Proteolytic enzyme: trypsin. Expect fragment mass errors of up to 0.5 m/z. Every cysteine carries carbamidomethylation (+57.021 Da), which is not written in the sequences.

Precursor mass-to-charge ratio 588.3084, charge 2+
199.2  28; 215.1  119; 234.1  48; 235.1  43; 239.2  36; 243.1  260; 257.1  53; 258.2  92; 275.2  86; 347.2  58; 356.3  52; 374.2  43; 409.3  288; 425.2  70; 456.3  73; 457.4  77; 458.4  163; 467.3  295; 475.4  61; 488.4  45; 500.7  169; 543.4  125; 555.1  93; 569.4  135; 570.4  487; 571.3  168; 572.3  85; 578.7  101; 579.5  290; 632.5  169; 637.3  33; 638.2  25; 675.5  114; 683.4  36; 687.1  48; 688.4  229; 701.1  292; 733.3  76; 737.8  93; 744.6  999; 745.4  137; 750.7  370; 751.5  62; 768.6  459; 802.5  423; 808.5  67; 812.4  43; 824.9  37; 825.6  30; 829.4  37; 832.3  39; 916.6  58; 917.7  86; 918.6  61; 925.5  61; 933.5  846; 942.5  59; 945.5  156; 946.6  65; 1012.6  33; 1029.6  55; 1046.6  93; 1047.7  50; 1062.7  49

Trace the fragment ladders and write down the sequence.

Charge 2+ and m/z 588.3084 put the neutral mass of the precursor at 1174.602 Da.

y series read C-terminus first; origin at water plus a proton (19.018):
y2 234.1: +215.1 = maybe K/Q + S, or N + T; order not shown
y3 347.2: +113.1 = L/I
y4 475.4: +128.2 = K/Q
y6 688.4: +213.0 = maybe G + R, or N + V; order not shown
y7 802.5: +114.1 = N
y8 933.5: +131.0 = M
y9 1062.7: +129.2 = E
Spacing between the final y ion and MH+: 112.9 = L/I

b series, read from the N-terminus, starting from a proton (1.007):
b2 243.1: +242.1 = maybe E + L/I, or K/Q + N; order not shown
b3 374.2: +131.1 = M
b? 829.4: +455.2 = residues left unassigned
b? 942.5: +113.1 = L/I
b? 1029.6: +87.1 = S
Whole peptide (MH+, less water) minus the last b ion: 128.0 = K/Q

Together the steps give LEMN{213.0}(K/Q)LS(K/Q), with each open stretch written as its mass. I and L are not distinguished.

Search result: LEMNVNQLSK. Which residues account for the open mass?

VN weighs 213.111, for the gap of 213.0.
Peptide mass: 1174.602 Da (calculated).

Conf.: 0.99
Peak identities:
234.1	y2+
347.2	y3+
475.4	y4+
688.4	y6+
802.5	y7+
933.5	y8+
467.3	y8++
1062.7	y9+
243.1	b2+
374.2	b3+
829.4	b7+
942.5	b8+
1029.6	b9+
356.3	b3-H2O+
683.4	b6-H2O+
812.4	b7-NH3+
925.5	b8-NH3+
1012.6	b9-NH3+
215.1	a2+
458.4	y8-H2O++ or y4-NH3+
579.5	precursor-H2O++